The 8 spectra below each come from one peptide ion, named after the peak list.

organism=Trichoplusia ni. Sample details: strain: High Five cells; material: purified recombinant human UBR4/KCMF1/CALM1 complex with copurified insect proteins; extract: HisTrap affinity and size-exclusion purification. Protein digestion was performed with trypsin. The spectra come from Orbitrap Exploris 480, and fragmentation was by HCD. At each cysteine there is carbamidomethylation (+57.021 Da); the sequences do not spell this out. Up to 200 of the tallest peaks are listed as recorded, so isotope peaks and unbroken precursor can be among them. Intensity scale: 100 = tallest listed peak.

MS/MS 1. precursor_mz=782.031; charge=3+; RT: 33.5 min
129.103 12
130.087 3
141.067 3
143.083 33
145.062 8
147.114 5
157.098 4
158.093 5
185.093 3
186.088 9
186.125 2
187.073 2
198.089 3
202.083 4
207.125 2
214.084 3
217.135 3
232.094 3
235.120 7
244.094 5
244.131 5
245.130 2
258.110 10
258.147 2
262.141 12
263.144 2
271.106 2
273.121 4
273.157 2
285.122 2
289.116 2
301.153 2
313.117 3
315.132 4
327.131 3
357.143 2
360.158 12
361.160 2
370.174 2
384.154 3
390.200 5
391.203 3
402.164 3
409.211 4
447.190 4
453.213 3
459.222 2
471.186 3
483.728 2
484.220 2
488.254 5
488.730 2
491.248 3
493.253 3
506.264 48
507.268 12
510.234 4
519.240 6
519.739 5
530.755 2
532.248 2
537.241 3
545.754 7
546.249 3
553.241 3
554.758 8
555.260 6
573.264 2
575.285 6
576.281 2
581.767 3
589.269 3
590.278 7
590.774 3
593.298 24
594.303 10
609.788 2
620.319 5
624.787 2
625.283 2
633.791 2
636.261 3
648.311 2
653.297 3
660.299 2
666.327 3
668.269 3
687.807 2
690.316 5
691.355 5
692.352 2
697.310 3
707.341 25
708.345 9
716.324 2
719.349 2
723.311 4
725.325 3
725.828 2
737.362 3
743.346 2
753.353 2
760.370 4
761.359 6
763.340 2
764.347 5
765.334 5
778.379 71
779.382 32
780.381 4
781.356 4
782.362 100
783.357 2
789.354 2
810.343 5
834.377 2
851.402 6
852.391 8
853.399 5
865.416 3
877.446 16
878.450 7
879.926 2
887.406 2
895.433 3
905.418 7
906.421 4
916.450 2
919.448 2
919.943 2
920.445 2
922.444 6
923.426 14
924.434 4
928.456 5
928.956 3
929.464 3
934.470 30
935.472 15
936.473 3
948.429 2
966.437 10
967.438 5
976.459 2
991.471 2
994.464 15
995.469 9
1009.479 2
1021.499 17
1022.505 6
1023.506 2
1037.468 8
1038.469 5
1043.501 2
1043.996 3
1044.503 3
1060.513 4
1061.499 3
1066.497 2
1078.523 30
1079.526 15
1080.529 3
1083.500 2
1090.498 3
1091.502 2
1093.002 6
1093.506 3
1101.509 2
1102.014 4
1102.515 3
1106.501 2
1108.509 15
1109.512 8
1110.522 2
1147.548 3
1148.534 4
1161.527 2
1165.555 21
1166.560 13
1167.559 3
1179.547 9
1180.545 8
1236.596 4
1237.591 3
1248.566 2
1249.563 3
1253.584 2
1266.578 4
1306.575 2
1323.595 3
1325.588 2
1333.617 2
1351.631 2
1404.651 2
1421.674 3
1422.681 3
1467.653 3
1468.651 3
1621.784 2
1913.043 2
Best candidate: AADGSSPHSLANASGSGVANSPFDK (prob. 99%)
Formula: C97H150N30O38; Bonds covered: 23 of 24
Marked peaks:
129.103: y1-H2O+
130.087: y1-NH3+
143.083: b2+
145.062: GS internal
147.114: y1+
157.098: GV internal
158.093: AN-CO internal
185.093: SP internal
186.088: AN internal
187.073: AD internal
202.083: NS internal
207.125: PH-CO internal
214.084: GSS-H2O internal
217.135: PF-CO internal
232.094: GSS internal
235.120: PH internal
244.094: ADG internal
244.131: y2-H2O+
245.130: PF internal
258.110: b3+
262.141: y2+
263.144: y2+ 13C
273.121: NAS internal
289.116: SGSG internal
301.153: GSGV internal
315.132: b4+
360.158: PFD internal
361.160: PFD internal 13C
370.174: ANSP internal
384.154: b5-H2O+
391.203: y3-H2O+
402.164: b5+
409.211: y3+
447.190: SPFD internal
453.213: b10-H2O++
459.222: y9-NH3++
471.186: b6-H2O+
488.254: y4-H2O+
488.730: b11-H2O++
506.264: y4+
507.268: y4+ 13C
530.755: y11-H2O++
545.754: b12-H2O++
546.249: b12-NH3++
554.758: b12++
555.260: b12++ 13C
575.285: y5-H2O+
581.767: b13-NH3++
590.278: b13++
593.298: y5+
594.303: y5+ 13C
620.319: PHSLAN internal
624.787: b14-H2O++
625.283: b14-H2O++ 13C
633.791: b14++
653.297: b15-H2O++
690.316: y6-NH3+
697.310: b16-NH3++
707.341: y6+
708.345: y6+ 13C
723.311: b8+
725.325: b17-H2O++
725.828: b17-H2O++ 13C
760.370: y7-H2O+
778.379: y7+
779.382: y7+ 13C
780.381: y7+ 13C2
810.343: b9+
877.446: y8+
878.450: y8+ 13C
879.926: y18++
895.433: a10+
905.418: b10-H2O+
906.421: b10-H2O+ 13C
916.450: y9-H2O+
919.448: y19-H2O++
919.943: y19-H2O++ 13C
920.445: y19-H2O++ 13C2
923.426: b10+
924.434: b10+ 13C
928.456: y19++
928.956: y19++ 13C
929.464: y19++ 13C2
934.470: y9+
935.472: y9+ 13C
936.473: y9+ 13C2
976.459: b11-H2O+
994.464: b11+
995.469: b11+ 13C
1021.499: y10+
1022.505: y10+ 13C
1023.506: y10+ 13C2
1043.996: y22++
1044.503: y22++ 13C
1060.513: y11-H2O+
1061.499: y11-NH3+
1078.523: y11+
1079.526: y11+ 13C
1080.529: y11+ 13C2
1090.498: b12-H2O+
1091.502: b12-H2O+ 13C
1093.002: y23-NH3++
1093.506: y23-NH3++ 13C
1101.509: y23++
1102.014: y23++ 13C
1102.515: y23++ 13C2
1108.509: b12+
1109.512: b12+ 13C
1110.522: b12+ 13C2
1147.548: y12-H2O+
1148.534: y12-NH3+
1161.527: b13-H2O+
1165.555: y12+
1166.560: y12+ 13C
1167.559: y12+ 13C2
1179.547: b13+
1180.545: b13+ 13C
1236.596: y13+
1237.591: y13+ 13C
1248.566: b14-H2O+
1249.563: b14-NH3+
1266.578: b14+
1306.575: b15-NH3+
1323.595: b15+
1333.617: y14-NH3+
1404.651: y15-NH3+
1421.674: y15+
1422.681: y15+ 13C
1467.653: b17+
1468.651: b17+ 13C
1621.784: y17+

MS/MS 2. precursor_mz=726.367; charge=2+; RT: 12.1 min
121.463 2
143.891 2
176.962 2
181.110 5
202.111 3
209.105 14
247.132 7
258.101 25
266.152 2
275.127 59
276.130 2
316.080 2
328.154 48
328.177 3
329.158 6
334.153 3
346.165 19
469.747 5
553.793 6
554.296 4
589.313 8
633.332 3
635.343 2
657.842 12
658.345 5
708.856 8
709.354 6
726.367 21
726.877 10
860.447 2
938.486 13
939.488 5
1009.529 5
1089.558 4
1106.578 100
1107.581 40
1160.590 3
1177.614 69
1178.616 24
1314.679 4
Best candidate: HHAPAPAHSNVSAR (prob. 90%)
Formula: C61H94N24O18; Bonds covered: 6 of 13
Marked peaks:
181.110: HA-CO internal
209.105: HA internal
247.132: a2+
266.152: PAP internal
275.127: b2+
276.130: b2+ 13C
328.154: b3-H2O+
329.158: b3-H2O+ 13C
346.165: b3+
469.747: y9++
553.793: y11++
554.296: y11++ 13C
589.313: y12++
633.332: y6+
657.842: y13++
658.345: y13++ 13C
726.367: precursor++
938.486: y9+
939.488: y9+ 13C
1009.529: y10+
1089.558: y11-NH3+
1106.578: y11+
1107.581: y11+ 13C
1160.590: y12-NH3+
1177.614: y12+
1178.616: y12+ 13C
1314.679: y13+

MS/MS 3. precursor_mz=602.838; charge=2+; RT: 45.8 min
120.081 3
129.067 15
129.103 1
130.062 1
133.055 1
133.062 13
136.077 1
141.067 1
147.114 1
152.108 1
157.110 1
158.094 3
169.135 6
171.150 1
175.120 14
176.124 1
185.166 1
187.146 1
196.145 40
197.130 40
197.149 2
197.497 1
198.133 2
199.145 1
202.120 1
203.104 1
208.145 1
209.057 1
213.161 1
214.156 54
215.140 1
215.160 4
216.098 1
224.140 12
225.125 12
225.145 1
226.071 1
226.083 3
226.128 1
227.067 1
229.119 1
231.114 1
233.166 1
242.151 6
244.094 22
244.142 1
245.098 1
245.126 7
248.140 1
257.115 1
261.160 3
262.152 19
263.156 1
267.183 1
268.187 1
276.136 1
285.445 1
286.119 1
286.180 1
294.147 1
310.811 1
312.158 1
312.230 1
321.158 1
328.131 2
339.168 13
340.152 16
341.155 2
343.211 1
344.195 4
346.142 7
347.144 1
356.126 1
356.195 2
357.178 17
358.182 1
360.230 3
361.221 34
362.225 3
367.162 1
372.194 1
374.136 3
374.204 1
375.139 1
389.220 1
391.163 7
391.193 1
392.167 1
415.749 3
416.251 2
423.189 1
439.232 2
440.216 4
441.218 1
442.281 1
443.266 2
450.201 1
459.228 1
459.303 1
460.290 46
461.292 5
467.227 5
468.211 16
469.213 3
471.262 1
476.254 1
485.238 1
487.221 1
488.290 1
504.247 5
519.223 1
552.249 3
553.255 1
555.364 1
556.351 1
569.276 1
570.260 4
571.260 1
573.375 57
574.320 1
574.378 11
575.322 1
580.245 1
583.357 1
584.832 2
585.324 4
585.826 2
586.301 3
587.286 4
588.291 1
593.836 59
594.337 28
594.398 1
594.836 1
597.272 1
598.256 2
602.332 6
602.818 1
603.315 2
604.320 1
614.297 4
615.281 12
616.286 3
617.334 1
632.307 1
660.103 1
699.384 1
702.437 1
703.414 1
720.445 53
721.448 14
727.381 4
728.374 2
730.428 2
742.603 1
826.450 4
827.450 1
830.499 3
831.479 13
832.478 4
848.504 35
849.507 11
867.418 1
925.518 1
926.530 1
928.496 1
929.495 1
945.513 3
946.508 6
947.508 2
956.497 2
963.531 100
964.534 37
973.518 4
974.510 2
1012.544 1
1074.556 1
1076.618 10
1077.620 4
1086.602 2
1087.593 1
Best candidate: QIDQFLVVSR (prob. 99%)
Formula: C54H89N15O16; Bonds covered: 9 of 9
Marked peaks:
120.081: Imm-F
157.110: y1-H2O+
158.094: y1-NH3+
171.150: VV-CO internal
175.120: y1+
176.124: y1+ 13C
185.166: LV-CO internal
199.145: VV internal
213.161: LV internal
214.156: a2+
215.160: a2+ 13C
216.098: DQ-CO internal
224.140: b2-H2O+
225.125: b2-NH3+
225.145: b2-H2O+ 13C
229.119: ID internal
233.166: FL-CO internal
242.151: b2+
244.094: DQ internal
244.142: y2-H2O+
245.098: DQ internal 13C
245.126: y2-NH3+
248.140: QF-CO internal
261.160: FL internal
262.152: y2+
263.156: y2+ 13C
276.136: QF internal
286.180: VVS internal
312.230: LVV internal
339.168: b3-H2O+
340.152: b3-NH3+
341.155: b3-NH3+ 13C
343.211: y3-H2O+
344.195: y3-NH3+
357.178: b3+
358.182: b3+ 13C
360.230: FLV internal
361.221: y3+
362.225: y3+ 13C
389.220: QFL internal
391.163: DQF internal
392.167: DQF internal 13C
415.749: y7-H2O++
416.251: y7-H2O++ 13C
442.281: y4-H2O+
443.266: y4-NH3+
459.303: FLVV internal
460.290: y4+
461.292: y4+ 13C
467.227: b4-H2O+
468.211: b4-NH3+
469.213: b4-NH3+ 13C
485.238: b4+
488.290: QFLV internal
504.247: IDQF internal
555.364: y5-H2O+
556.351: y5-NH3+
573.375: y5+
574.378: y5+ 13C
593.836: precursor-H2O++
594.337: precursor-H2O++ 13C
594.836: precursor-H2O++ 13C2
614.297: b5-H2O+
615.281: b5-NH3+
616.286: b5-NH3+ 13C
632.307: b5+
702.437: y6-H2O+
703.414: y6-NH3+
720.445: y6+
721.448: y6+ 13C
727.381: b6-H2O+
826.450: b7-H2O+
827.450: b7-H2O+ 13C
830.499: y7-H2O+
831.479: y7-NH3+
832.478: y7-NH3+ 13C
848.504: y7+
849.507: y7+ 13C
925.518: b8-H2O+
926.530: b8-H2O+ 13C
945.513: y8-H2O+
946.508: y8-NH3+
947.508: y8-NH3+ 13C
963.531: y8+
964.534: y8+ 13C
1012.544: b9-H2O+
1076.618: y9+
1077.620: y9+ 13C

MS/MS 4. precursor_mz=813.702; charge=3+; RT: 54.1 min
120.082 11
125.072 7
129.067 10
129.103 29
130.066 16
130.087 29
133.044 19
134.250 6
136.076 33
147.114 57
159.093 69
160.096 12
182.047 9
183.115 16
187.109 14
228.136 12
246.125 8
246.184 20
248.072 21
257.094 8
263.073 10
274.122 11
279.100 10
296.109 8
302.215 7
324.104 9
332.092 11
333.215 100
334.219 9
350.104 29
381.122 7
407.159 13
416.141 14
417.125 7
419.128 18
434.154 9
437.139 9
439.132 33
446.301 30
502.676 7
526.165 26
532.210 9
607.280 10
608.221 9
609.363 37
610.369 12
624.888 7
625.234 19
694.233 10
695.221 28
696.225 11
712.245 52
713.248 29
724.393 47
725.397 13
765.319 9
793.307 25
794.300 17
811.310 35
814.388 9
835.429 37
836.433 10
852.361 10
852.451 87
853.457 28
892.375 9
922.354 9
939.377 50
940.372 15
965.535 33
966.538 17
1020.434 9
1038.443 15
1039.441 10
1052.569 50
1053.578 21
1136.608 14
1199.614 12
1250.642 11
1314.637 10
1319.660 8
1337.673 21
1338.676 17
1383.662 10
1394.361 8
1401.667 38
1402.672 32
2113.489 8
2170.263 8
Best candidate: WSCYDVQVSDM[Oxidation]SLQDYISVK (prob. 99%)
Formula: C106H159N25O37S2; Bonds covered: 17 of 19
Marked peaks:
129.103: y1-H2O+
130.087: y1-NH3+
133.044: Imm-C(cam)
136.076: Imm-Y
147.114: y1+
159.093: Imm-W
160.096: Imm-W 13C
187.109: VS internal
228.136: VQ internal
246.125: a2+
246.184: y2+
248.072: SC internal
263.073: DM[Oxidation] internal
274.122: b2+
279.100: YD internal
296.109: CY-CO internal
324.104: CY internal
332.092: SDM[Oxidation]-H2O internal
333.215: y3+
334.219: y3+ 13C
350.104: SDM[Oxidation] internal
407.159: QDY internal
416.141: b3-H2O+
434.154: b3+
437.139: SDM[Oxidation]S internal
439.132: CYD internal
446.301: y4+
526.165: SCYD internal
609.363: y5+
610.369: y5+ 13C
694.233: b5-H2O+
712.245: b5+
713.248: b5+ 13C
724.393: y6+
725.397: y6+ 13C
793.307: b6-H2O+
811.310: b6+
835.429: y7-NH3+
836.433: y7-NH3+ 13C
852.451: y7+
853.457: y7+ 13C
922.354: b7-NH3+
939.377: b7+
940.372: b7+ 13C
965.535: y8+
966.538: y8+ 13C
1020.434: b8-H2O+
1038.443: b8+
1039.441: b8+ 13C
1052.569: y9+
1053.578: y9+ 13C
1199.614: y10+
1250.642: y11-CH4SO+
1314.637: y11+
1337.673: y12-CH4SO+
1338.676: y12-CH4SO+ 13C
1383.662: y12-H2O+
1401.667: y12+
1402.672: y12+ 13C

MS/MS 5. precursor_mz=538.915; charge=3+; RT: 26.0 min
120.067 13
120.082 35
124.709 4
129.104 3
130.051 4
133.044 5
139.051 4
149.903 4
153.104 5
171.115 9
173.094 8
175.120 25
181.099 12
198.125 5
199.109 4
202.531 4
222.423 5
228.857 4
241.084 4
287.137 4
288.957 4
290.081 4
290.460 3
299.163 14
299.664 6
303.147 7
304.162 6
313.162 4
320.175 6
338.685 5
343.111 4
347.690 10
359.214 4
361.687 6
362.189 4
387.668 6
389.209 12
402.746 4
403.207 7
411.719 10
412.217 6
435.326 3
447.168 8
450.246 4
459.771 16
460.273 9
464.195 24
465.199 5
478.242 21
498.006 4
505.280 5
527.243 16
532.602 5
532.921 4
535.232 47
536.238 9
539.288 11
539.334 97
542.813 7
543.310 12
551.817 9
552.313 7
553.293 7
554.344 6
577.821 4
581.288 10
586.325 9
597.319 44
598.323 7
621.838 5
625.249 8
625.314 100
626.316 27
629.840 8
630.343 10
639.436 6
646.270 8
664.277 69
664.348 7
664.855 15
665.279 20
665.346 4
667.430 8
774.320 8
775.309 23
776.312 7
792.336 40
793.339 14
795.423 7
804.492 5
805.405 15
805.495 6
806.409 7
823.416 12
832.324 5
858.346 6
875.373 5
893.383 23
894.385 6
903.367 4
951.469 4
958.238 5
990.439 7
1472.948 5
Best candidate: YRGTFPTQEACER (prob. 99%)
Formula: C68H103N21O23S; Bonds covered: 10 of 12
Marked peaks:
120.082: Imm-F
133.044: Imm-C(cam)
171.115: PT-CO internal
175.120: y1+
181.099: PT-H2O internal
199.109: PT internal
287.137: y2-NH3+
290.081: CE internal
303.147: b2-NH3+
304.162: y2+
313.162: b5++
320.175: b2+
361.687: b6++
362.189: b6++ 13C
387.668: y6-H2O++
403.207: b7-H2O++
447.168: y3-NH3+
450.246: a4+
464.195: y3+
465.199: y3+ 13C
478.242: b4+
532.921: precursor-H2O+++
535.232: y4+
536.238: y4+ 13C
597.319: a5+
598.323: a5+ 13C
625.314: b5+
626.316: b5+ 13C
646.270: y5-H2O+
664.277: y5+
665.279: y5+ 13C
774.320: y6-H2O+
775.309: y6-NH3+
776.312: y6-NH3+ 13C
792.336: y6+
793.339: y6+ 13C
795.423: a7+
805.405: b7-H2O+
806.409: b7-H2O+ 13C
823.416: b7+
875.373: y7-H2O+
893.383: y7+
894.385: y7+ 13C
951.469: b8+
990.439: y8+

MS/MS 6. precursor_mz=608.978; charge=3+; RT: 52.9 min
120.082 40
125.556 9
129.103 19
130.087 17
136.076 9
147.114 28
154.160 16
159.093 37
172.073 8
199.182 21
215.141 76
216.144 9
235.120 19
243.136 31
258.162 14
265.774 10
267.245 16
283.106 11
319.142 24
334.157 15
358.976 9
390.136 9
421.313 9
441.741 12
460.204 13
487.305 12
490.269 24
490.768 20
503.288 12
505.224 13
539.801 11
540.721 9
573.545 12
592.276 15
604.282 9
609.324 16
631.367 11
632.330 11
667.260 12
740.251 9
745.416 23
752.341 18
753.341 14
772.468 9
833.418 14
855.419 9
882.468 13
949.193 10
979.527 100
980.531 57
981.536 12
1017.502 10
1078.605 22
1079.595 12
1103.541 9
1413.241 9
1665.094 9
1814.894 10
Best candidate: LEGNFWVPHIEDQLK (prob. 99%)
Formula: C85H125N21O24; Bonds covered: 8 of 14
Marked peaks:
120.082: Imm-F
129.103: y1-H2O+
130.087: y1-NH3+
147.114: y1+
159.093: Imm-W
172.073: GN internal
215.141: a2+
216.144: a2+ 13C
235.120: PH internal
243.136: b2+
319.142: GNF internal
334.157: FW internal
441.741: y7++
490.269: y8++
490.768: y8++ 13C
503.288: y4+
505.224: GNFW internal
539.801: y9++
592.276: PHIED internal
632.330: y5+
745.416: y6+
882.468: y7+
979.527: y8+
980.531: y8+ 13C
981.536: y8+ 13C2
1078.605: y9+

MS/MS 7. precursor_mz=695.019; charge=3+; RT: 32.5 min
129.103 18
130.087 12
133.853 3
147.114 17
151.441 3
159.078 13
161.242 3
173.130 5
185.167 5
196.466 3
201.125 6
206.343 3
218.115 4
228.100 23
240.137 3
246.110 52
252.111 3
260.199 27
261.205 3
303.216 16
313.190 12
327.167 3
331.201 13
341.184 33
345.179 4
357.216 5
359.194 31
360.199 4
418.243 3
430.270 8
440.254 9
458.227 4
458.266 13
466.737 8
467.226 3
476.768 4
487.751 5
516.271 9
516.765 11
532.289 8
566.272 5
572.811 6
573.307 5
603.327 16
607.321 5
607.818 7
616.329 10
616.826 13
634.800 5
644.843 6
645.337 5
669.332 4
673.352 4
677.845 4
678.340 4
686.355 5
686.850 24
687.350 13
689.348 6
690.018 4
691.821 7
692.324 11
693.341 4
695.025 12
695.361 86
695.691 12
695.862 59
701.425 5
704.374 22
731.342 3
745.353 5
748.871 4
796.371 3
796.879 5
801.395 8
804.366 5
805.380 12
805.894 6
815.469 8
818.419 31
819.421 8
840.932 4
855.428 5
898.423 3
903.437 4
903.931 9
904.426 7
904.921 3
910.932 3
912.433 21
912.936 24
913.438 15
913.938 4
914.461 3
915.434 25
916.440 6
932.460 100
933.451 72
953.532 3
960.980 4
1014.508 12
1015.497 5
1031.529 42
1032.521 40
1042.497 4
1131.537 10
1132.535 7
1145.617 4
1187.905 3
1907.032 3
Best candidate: KTDREDGSLEHNLNVDLK (prob. 90%)
Formula: C86H143N27O33; Bonds covered: 8 of 17
Marked peaks:
129.103: y1-H2O+
130.087: y1-NH3+
147.114: y1+
260.199: y2+
261.205: y2+ 13C
327.167: b3-H2O+
345.179: b3+
357.216: y3-H2O+
476.768: y8++
532.289: y9-H2O++
566.272: b10++
634.800: b11++
689.348: precursor-NH3+++
691.821: b12++
692.324: b12++ 13C
695.025: precursor+++
701.425: y6+
745.353: b6+
796.879: b14-NH3++
805.380: b14++
815.469: y7+
903.437: b16-H2O++
903.931: b16-NH3++
904.426: b16-NH3++ 13C
904.921: b16-NH3++ 13C2
912.433: b16++
912.936: b16++ 13C
913.438: b16++ 13C2
913.938: b16++ 13C3
1131.537: b10+
1132.535: b10+ 13C

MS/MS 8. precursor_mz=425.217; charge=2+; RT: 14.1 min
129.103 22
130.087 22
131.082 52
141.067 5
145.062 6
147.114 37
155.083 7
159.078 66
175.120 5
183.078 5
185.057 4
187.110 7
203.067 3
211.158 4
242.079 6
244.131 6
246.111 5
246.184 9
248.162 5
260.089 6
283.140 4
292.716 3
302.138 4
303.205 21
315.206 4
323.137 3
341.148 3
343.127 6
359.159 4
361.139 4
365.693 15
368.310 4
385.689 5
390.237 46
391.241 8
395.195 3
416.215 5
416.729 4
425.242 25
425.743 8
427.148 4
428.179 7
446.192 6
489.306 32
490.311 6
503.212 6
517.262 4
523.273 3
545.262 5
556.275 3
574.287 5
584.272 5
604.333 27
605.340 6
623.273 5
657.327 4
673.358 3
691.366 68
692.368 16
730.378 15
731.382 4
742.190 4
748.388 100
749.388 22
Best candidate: TGSDVSGVK (prob. 90%)
Formula: C34H60N10O15; Bonds covered: 8 of 8
Marked peaks:
129.103: y1-H2O+
130.087: y1-NH3+
131.082: a2+
141.067: b2-H2O+
145.062: GS internal
147.114: y1+
159.078: b2+
185.057: SD-H2O internal
187.110: y4-NH3++
203.067: SD internal
242.079: GSD-H2O internal
244.131: VSG internal
246.111: b3+
246.184: y2+
260.089: GSD internal
302.138: SDV internal
303.205: y3+
343.127: b4-H2O+
359.159: GSDV internal
361.139: b4+
365.693: y8-H2O++
390.237: y4+
391.241: y4+ 13C
416.215: precursor-H2O++
489.306: y5+
490.311: y5+ 13C
604.333: y6+
605.340: y6+ 13C
673.358: y7-H2O+
691.366: y7+
692.368: y7+ 13C
730.378: y8-H2O+
731.382: y8-H2O+ 13C
748.388: y8+
749.388: y8+ 13C